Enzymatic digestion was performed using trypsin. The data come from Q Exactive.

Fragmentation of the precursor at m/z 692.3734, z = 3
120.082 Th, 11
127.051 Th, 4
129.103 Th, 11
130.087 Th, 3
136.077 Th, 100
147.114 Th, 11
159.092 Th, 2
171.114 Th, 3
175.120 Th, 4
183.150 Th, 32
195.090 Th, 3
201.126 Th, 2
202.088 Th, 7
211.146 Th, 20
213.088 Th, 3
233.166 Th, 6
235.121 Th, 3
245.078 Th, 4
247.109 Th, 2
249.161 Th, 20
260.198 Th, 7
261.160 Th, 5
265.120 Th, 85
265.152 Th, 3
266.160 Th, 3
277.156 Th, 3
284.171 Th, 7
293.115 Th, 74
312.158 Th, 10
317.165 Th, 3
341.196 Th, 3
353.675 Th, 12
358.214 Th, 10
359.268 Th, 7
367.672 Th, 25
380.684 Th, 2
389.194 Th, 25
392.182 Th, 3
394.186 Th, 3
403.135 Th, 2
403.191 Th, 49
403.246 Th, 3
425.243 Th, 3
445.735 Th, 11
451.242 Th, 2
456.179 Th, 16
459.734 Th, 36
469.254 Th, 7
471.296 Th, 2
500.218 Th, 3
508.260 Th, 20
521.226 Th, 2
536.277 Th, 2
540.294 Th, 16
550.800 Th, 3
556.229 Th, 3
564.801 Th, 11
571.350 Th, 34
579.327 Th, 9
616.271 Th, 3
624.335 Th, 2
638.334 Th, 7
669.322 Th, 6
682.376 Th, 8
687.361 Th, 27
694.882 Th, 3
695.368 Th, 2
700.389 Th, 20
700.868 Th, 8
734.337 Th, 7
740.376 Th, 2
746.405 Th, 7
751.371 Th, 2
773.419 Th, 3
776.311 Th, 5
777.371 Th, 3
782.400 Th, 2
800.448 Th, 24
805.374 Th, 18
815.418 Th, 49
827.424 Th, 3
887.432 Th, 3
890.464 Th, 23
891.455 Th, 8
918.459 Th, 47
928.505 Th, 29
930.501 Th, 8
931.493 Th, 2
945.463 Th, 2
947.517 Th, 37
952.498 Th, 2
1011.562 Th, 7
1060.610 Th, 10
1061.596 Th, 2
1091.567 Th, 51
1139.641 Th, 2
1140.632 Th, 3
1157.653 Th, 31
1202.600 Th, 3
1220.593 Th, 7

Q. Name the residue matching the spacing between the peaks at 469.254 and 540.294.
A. Observed difference: 71.040. Matching residue: alanine (A). Residue mass: 71.037.

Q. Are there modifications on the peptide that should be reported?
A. No, none to report.

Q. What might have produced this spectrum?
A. GDGGGRPHALPIFLFAQGHK (prob. 99%)

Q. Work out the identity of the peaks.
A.
- 120.08: immonium F
- 129.10: y1-H2O
- 130.09: y1-NH3
- 147.11: y1
- 284.17: y2
- 341.20: y3
- 358.21: int. PIF
- 367.67: b8(2+)
- 394.19: b9-H2O(2+)
- 403.19: b9(2+)
- 451.24: y4-H2O
- 459.73: b10(2+)
- 469.25: y4
- 471.30: int. LPIF
- 500.22: b6
- 508.26: b11(2+)
- 540.29: y5
- 564.80: b12(2+)
- 579.33: y10(2+)
- 638.33: b13(2+)
- 687.36: y6
- 694.88: b14(2+)
- 734.34: b8
- 800.45: y7
- 805.37: b9
- 890.46: a10
- 918.46: b10
- 930.50: y8-NH3
- 947.52: y8
- 1060.61: y9
- 1140.63: y10-NH3
- 1157.65: y10

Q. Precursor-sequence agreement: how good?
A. The deviation from the calculated m/z of 692.3693 is +5.9 ppm.

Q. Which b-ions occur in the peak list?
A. b6, b8, b9, b10, b11, b12, b13 and b14.